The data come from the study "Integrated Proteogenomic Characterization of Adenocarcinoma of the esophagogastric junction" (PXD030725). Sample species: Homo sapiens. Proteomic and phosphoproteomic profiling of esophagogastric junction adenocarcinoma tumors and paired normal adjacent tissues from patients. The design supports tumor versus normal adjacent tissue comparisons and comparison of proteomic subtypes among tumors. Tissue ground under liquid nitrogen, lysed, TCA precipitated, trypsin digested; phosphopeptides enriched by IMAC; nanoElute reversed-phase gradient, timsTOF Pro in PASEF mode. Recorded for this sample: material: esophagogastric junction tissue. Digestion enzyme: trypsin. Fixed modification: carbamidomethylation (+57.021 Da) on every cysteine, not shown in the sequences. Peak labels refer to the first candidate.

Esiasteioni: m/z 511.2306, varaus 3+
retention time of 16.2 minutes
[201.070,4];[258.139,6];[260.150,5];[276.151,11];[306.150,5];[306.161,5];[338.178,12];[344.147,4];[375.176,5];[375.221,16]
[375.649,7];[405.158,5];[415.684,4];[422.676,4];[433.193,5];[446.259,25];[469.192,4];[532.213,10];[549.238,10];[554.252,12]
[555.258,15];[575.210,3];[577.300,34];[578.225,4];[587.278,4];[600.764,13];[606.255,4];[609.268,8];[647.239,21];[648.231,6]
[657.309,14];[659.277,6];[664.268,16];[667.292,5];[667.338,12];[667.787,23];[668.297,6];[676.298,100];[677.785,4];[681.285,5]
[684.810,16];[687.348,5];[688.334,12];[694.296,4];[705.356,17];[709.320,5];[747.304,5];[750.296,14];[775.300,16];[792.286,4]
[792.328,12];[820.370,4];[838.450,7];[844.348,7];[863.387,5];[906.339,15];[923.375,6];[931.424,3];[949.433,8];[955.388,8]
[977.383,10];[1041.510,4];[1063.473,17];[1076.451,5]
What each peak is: y2 (276.151), y3 (375.221), y4 (446.259), y5 (577.300), y6 (705.356), y8 (949.433), y9 (1063.473), y10++ (600.764), y11++ (657.309), b7 (955.388), y6-H2O (687.348), y6-NH3 (688.334), y8-H2O (931.424), b5-H2O (694.296), b6-H2O++ (405.158), b7-H2O++ (469.192)
Best match: W[Dioxidation]LHNEDQMAVEK (prob. 90%)
Modified residues: dioxidation on W1; Calculated mass: 1530.6773 Da; Explained intensity: 29%; Bonds covered: 9 of 11; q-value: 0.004; Source protein: Transaldolase (TALDO1, P37837); Taxon: Homo sapiens; Precursor neutral mass: 1530.670 Da